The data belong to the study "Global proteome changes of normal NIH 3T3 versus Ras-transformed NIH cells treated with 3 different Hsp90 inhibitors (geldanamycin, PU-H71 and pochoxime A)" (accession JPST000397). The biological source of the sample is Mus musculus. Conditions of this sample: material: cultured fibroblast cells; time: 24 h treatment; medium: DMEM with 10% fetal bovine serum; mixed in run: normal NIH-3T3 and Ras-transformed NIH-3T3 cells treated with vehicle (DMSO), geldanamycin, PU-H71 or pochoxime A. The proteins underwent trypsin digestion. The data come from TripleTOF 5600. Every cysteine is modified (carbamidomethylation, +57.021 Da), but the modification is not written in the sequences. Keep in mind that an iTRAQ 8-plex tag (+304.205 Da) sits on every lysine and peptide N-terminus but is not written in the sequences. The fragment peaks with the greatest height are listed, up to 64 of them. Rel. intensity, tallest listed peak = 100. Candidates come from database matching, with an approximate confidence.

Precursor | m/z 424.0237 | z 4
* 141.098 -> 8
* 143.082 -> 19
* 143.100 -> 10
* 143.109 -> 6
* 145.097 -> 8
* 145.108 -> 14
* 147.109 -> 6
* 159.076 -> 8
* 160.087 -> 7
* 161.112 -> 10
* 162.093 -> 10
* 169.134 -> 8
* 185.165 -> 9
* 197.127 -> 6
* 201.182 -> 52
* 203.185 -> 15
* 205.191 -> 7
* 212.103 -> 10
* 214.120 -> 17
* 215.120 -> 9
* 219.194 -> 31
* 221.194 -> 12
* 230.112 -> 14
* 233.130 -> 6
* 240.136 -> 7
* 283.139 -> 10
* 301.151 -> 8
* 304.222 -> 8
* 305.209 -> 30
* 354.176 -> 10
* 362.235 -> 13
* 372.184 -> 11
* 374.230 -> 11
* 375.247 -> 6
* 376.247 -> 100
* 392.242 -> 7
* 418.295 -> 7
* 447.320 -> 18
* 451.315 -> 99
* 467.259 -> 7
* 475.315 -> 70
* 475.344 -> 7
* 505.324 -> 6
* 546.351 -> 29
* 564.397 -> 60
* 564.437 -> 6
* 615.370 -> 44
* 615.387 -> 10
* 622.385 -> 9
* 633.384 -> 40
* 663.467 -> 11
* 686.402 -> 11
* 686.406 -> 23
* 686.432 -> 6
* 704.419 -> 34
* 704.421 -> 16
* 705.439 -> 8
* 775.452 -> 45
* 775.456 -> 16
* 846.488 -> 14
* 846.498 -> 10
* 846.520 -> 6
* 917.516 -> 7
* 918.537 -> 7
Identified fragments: 143.082 int AA, 159.076 int AS, 212.103 int ASA-18, 230.112 int ASA, 301.151 int ASAA, 305.209 cleaved tag, 376.247 b1, 447.320 a2, 451.315 y1, 475.315 b2, 546.351 b3, 564.397 y2, 615.370 b4-18, 633.384 b4, 663.467 y3, 686.406 b5-18, 704.421 b5, 775.456 b6, 846.498 b7
First choice: AVASAAAALVLK [99%]
Monoisotopic mass: 1692.0759 Da | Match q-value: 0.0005 | Protein: Talin-1 (Tln1, P26039) | Position in protein: 674-685 | Organism: Mus musculus | Residues the ladder does not order: A8-L9